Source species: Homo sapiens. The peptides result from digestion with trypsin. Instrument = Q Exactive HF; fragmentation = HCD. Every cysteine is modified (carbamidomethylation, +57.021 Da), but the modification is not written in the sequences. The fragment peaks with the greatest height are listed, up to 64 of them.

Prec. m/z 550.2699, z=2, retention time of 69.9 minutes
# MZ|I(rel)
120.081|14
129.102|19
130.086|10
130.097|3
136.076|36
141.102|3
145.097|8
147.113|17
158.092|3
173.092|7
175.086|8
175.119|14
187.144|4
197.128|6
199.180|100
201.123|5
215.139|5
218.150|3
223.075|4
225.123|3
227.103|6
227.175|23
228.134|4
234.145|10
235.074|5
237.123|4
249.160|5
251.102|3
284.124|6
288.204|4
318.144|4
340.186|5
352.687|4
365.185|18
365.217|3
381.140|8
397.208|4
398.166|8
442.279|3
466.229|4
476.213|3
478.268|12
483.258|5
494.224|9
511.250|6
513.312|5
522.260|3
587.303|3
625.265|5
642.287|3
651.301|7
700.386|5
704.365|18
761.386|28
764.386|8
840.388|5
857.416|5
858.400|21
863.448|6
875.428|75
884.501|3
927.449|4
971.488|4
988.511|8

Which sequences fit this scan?
- ATYLEM(ox)LDK (99%)

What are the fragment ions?
147.11 y1+; 522.26 y4+; 651.30 y5+; 764.39 y6+; 927.45 y7+; 173.09 b2+; 129.10 y1-H2O+; 130.09 y1-NH3+; 587.30 y5-CH4SO+; 700.39 y6-CH4SO+; 863.45 y7-CH4SO+; 318.14 b3-H2O+; 145.10 a2+; 136.08 immonium Y

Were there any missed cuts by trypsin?
No site was missed.